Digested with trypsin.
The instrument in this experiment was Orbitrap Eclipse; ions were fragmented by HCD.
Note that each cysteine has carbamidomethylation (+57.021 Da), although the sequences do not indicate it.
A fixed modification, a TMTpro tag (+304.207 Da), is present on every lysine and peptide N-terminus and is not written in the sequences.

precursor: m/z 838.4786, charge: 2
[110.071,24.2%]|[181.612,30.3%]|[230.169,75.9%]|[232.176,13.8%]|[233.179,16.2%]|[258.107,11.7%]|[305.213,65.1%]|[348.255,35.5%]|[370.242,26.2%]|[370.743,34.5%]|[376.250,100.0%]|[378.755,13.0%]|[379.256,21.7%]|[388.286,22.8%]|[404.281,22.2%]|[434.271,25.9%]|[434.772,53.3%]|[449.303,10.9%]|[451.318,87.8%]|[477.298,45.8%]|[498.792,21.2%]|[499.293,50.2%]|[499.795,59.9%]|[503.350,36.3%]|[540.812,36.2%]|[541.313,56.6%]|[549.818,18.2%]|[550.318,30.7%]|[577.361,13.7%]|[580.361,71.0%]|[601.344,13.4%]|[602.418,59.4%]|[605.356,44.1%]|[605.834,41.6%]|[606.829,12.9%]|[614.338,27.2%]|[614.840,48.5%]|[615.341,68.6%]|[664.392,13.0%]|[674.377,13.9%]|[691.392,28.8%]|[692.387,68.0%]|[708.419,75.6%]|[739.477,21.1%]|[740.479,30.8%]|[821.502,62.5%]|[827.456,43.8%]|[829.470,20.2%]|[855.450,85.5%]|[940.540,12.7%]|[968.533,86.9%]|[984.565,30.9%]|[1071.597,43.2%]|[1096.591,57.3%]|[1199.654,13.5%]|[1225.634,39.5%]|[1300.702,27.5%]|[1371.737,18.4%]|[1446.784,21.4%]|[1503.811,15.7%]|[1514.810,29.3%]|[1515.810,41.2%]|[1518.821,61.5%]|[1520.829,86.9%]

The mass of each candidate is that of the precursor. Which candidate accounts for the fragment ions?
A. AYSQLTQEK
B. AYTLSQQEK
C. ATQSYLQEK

Best fit: C
Matching b and y ions: 8 for A, 8 for B and 16 for C.

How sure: 99%
Assignments: {"376.250": "b1", "451.318": "y1", "968.533": "b6", "855.450": "b5", "708.419": "y3", "580.361": "y2", "692.387": "b4", "305.213": "whole tag", "821.502": "y4", "1096.591": "b7", "477.298": "b2", "605.356": "b3", "827.456": "a5", "1071.597": "y6", "1225.634": "b8", "348.255": "a1", "984.565": "y5", "691.392": "y3-NH3", "1300.702": "y8", "829.470": "parent-H2O++", "674.377": "b4-H2O", "577.361": "a3", "1199.654": "y7", "664.392": "a4", "940.540": "a6", "258.107": "QE internal", "449.303": "a2"}